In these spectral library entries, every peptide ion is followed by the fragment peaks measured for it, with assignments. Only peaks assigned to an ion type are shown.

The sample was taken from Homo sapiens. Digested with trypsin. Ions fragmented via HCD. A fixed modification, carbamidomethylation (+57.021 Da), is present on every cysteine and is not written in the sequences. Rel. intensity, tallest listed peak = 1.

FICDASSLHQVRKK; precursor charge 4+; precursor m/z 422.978
(110.0714 0.39) (Imm-H)
(120.0808 1.00) (Imm-F)
(129.1022 0.34) (y1-H2O)
(130.0863 0.07) (y1-NH3)
(133.0430 0.19) (Imm-C(cam))
(147.1125 0.12) (y1)
(159.0762 0.06) (internal-AS)
(233.1645 0.58) (a2)
(261.1596 0.09) (b2)
(276.0643 0.18) (internal-CD)
(347.1009 0.08) (internal-CDA)
(398.2506 0.30) (y6++)
(454.7912 0.08) (y7++)
(476.9164 0.17) (y12+++)
(498.3109 0.21) (y8++)
(532.8212 0.05) (y9-H2O++)
(533.3132 0.05) (y9-NH3++)
(536.2183 0.06) (b4)
(541.8242 0.40) (y9++)
(568.3359 0.06) (y10-H2O++)
(577.3430 0.37) (y10++)
(625.8490 0.07) (y11-H2O++)
(634.8568 0.33) (y11++)
(658.4366 0.19) (y5)
(714.8705 0.13) (y12++)
(795.4935 0.10) (y6)
Assignment confidence: confident, 99%

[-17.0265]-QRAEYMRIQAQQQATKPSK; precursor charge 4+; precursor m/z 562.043
(101.0715 0.52) (Imm-Q)
(129.1024 0.74) (y1-H2O)
(130.0867 0.29) (y1-NH3)
(136.0759 0.53) (Imm-Y)
(147.1125 0.28) (y1)
(331.1987 0.69) (y3)
(443.2516 0.23) (y12+++)
(516.2656 0.22) (b8++)
(557.7867 0.39) (precursor-NH3++++)
(558.0363 0.27) (precursor-NH3++++ isotope)
(560.3450 0.31) (y5)
(580.2864 0.65) (b9++)
(615.8072 0.84) (b10++)
(631.3776 0.39) (y6)
(679.8362 1.00) (b11++)
(743.8623 0.44) (b12++)
Assignment confidence: confident, 99%

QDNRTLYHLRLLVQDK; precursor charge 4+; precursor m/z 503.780
(101.0712 0.12) (a1)
(110.0715 0.21) (Imm-H)
(129.1022 0.29) (y1-H2O)
(130.0862 0.28) (y1-NH3)
(136.0755 0.32) (Imm-Y)
(147.1126 0.24) (y1)
(226.0821 0.06) (b2-H2O)
(227.0667 0.05) (b2-NH3)
(244.0930 0.05) (b2)
(262.1396 0.15) (y2)
(301.1293 0.04) (internal-YH)
(372.1903 0.06) (y3-H2O)
(373.1718 0.05) (y3-NH3)
(374.5638 0.09) (y9+++)
(428.9187 0.04) (y10+++)
(429.2493 0.05) (y10+++ isotope)
(489.2662 0.06) (y4)
(492.8132 0.15) (y8++)
(497.2081 0.09) (b4-NH3)
(499.2784 0.46) (precursor-H2O++++)
(499.5263 1.00) (precursor-NH3++++)
(499.7755 0.70) (precursor-NH3++++ isotope)
(561.3430 0.29) (y9++)
(590.3434 0.18) (y14+++)
(598.2573 0.18) (b5-NH3)
(628.6865 0.14) (y15+++)
(642.8741 0.27) (y10++)
(711.3414 0.17) (b6-NH3)
(753.9121 0.13) (b12-NH3++)
(803.4462 0.13) (b13-NH3++)
(811.9537 0.09) (b13++)
(867.4680 0.06) (b14-NH3++)
(874.4020 0.10) (b7-NH3)
Assignment confidence: confident, 99%